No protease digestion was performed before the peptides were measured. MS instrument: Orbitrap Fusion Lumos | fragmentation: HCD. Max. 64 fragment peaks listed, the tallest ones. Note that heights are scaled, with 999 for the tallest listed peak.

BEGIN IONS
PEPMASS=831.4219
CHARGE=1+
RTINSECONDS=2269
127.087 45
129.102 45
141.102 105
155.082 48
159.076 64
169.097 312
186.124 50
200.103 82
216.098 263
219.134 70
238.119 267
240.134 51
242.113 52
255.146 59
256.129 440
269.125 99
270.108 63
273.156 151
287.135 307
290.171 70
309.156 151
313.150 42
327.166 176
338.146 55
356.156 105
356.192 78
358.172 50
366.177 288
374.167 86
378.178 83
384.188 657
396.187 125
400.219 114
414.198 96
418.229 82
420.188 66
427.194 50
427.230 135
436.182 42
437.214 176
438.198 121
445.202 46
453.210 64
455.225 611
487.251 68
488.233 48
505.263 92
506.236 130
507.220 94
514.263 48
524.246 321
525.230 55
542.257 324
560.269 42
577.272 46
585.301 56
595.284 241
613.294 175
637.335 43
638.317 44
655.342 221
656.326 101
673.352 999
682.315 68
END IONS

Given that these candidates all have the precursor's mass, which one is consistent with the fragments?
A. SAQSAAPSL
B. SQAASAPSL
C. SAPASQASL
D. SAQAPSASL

Answer: C

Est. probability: 99%
Peak assignments: 141.102 (internal AP-CO) | 159.076 (b2) | 169.097 (internal AP) | 200.103 (internal QA) | 216.098 (internal SQ) | 219.134 (y2) | 240.134 (internal APA) | 256.129 (b3) | 269.125 (internal ASQ-H2O) | 287.135 (internal ASQ) | 290.171 (y3) | 309.156 (b4-H2O) | 327.166 (b4) | 358.172 (internal ASQA) | 374.167 (internal SQAS) | 384.188 (internal PASQ) | 396.187 (b5-H2O) | 400.219 (y4-H2O) | 414.198 (b5) | 418.229 (y4) | 455.225 (internal PASQA) | 487.251 (y5-H2O) | 488.233 (y5-NH3) | 505.263 (y5) | 514.263 (a6) | 524.246 (b6-H2O) | 525.230 (b6-NH3) | 542.257 (b6) | 585.301 (a7) | 595.284 (b7-H2O) | 613.294 (b7) | 655.342 (y7-H2O) | 656.326 (y7-NH3) | 673.352 (y7) | 682.315 (b8-H2O)